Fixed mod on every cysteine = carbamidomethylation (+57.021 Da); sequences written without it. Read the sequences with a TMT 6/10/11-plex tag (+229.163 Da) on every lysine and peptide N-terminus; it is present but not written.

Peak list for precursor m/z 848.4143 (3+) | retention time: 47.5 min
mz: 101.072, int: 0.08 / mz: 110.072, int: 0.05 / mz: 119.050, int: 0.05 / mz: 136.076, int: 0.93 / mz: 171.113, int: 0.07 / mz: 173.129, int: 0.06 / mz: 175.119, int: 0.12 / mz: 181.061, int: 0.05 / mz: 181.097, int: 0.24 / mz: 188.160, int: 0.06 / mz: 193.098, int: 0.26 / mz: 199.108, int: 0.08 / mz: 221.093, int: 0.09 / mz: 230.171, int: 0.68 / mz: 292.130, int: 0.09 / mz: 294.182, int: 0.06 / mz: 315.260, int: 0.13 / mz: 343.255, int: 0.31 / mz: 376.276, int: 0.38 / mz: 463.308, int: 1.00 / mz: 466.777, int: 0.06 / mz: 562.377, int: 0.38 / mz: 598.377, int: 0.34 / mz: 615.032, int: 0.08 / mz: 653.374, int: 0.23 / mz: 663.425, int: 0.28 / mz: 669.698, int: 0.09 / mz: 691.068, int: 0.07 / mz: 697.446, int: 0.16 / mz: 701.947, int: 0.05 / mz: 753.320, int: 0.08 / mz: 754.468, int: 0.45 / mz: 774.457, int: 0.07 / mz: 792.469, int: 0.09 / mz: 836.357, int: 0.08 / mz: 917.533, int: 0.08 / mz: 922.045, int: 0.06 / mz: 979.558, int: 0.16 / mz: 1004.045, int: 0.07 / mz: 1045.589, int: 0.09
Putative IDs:
  IPSAVGYQPTLATDM[+15.9949]GTM[+31.9898]QER	0.35
  none of these	0.65
Observed mass: 2542.221 Da
Explained peaks:
- 101.07: imm. Q
- 136.08: imm. Y
- 175.12: y1
- 230.17: cleaved tag
- 315.26: a1
- 343.26: b1
- 598.38: b4
- 697.45: b5
- 753.32: y6
- 754.47: b6
- 836.36: y7-CH4SO
- 917.53: b7
- 1045.59: b8

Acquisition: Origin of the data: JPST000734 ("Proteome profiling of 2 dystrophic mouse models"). The sample originates from Mus musculus. Recorded for this sample: strain: C57BL/6 background; material: tibialis anterior muscle; health: mixed: healthy and Duchenne muscular dystrophy models; multiplexed genotypes: wild type, mdx, mdx52 (3 mice each); fraction: IEF fraction 40. The digestion used trypsin. Precursors were fragmented using HCD; instrument: Q Exactive.